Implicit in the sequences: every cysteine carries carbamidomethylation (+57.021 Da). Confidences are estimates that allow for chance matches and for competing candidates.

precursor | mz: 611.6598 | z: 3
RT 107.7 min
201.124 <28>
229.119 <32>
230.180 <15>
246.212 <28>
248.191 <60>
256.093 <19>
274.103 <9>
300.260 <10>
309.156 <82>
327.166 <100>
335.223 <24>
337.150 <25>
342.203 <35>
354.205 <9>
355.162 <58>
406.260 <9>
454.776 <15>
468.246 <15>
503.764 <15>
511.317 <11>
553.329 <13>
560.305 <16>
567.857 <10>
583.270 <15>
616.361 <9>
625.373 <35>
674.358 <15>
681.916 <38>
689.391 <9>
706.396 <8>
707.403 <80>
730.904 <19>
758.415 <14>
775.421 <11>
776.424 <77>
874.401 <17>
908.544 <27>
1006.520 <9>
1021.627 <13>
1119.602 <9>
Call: EGSVLDILK[+4.0251]S[+79.9663]PGFASPK[+4.0251]
Confidence: 99%
Alternatives: n/a
Modifications: a SILAC label on K9, phosphorylation on S10 and a SILAC label on K17
Precursor mass error: +0.2 ppm
Intensity explained: 75%
Backbone bonds with an ion: 11 of 16
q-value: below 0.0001
Precursor neutral mass: 1831.958 Da
Residues whose order the peaks leave open: E1-S3, D6-I7, P11-G12, P16-K17
Fragment annotation:
201.124 <28> <int. LD-CO>
229.119 <32> <int. LD>
230.180 <15> <y2-H2O>
246.212 <28> <int. LK[+4.0251]>
248.191 <60> <y2>
256.093 <19> <b3-H2O>
274.103 <9> <b3>
300.260 <10> <unknown>
309.156 <82> <unknown>
327.166 <100> <unknown>
335.223 <24> <y3>
337.150 <25> <unknown>
342.203 <35> <int. LDI>
354.205 <9> <y7(2+)>
355.162 <58> <b4-H2O>
406.260 <9> <y4>
454.776 <15> <y9-H3PO4(2+)>
468.246 <15> <b5-H2O>
503.764 <15> <y9(2+)>
511.317 <11> <y10-H3PO4(2+)>
553.329 <13> <y5>
560.305 <16> <y10(2+)>
567.857 <10> <y11-H3PO4(2+)>
583.270 <15> <b6-H2O>
616.361 <9> <unknown>
625.373 <35> <y12-H3PO4(2+)>
674.358 <15> <y12(2+)>
681.916 <38> <y13-H3PO4(2+)>
689.391 <9> <y7-H2O>
706.396 <8> <unknown>
707.403 <80> <y7>
730.904 <19> <y13(2+)>
758.415 <14> <unknown>
775.421 <11> <unknown>
776.424 <77> <y8-H3PO4>
874.401 <17> <y8>
908.544 <27> <y9-H3PO4>
1006.520 <9> <y9>
1021.627 <13> <y10-H3PO4>
1119.602 <9> <y10>

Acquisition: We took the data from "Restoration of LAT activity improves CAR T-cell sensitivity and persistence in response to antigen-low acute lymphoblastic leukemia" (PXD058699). The biological material was derived from Homo sapiens. Cleavage enzyme: trypsin. The spectra come from Q Exactive HF-X, and fragmentation was by HCD.